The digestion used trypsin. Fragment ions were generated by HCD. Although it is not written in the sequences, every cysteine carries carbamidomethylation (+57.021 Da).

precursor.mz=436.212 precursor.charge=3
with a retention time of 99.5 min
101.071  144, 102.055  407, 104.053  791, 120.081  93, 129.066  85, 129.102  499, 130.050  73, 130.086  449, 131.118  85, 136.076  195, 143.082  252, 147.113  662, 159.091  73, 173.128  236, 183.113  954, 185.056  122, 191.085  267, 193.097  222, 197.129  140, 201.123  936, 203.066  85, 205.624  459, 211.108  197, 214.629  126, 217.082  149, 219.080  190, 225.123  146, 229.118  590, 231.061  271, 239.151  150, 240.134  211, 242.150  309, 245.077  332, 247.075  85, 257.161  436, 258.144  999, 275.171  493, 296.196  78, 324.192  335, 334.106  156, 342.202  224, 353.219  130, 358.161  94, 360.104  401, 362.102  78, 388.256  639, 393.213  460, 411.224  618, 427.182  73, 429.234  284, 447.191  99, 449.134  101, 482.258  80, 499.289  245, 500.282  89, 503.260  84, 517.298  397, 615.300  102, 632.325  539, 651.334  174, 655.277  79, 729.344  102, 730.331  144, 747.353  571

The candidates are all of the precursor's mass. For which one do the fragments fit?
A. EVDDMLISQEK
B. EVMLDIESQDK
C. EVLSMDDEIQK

(C)
b and y ions that find a matching peak: 2 for A, 2 for B and 9 for C.

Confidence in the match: confident, 99%
Assignments:
101.071: imm(Q)
102.055: a1
104.053: imm(M)
129.102: y1-H2O
130.086: y1-NH3
147.113: y1
191.085: internal SM-CO
201.123: a2
203.066: internal DD-CO
211.108: b2-H2O
217.082: internal DE-CO
219.080: internal SM
229.118: b2
231.061: internal DD
242.150: internal IQ
245.077: internal DE
247.075: internal MD
257.161: y2-H2O
258.144: y2-NH3
275.171: y2
324.192: b3-H2O
334.106: internal SMD
342.202: b3
358.161: internal DEI
360.104: internal DDE
362.102: internal MDD
388.256: y3
411.224: b4-H2O
429.234: b4
447.191: internal LSMD
449.134: internal SMDD
499.289: y4-H2O
517.298: y4
615.300: y5-NH3
632.325: y5
729.344: y6-H2O
730.331: y6-NH3
747.353: y6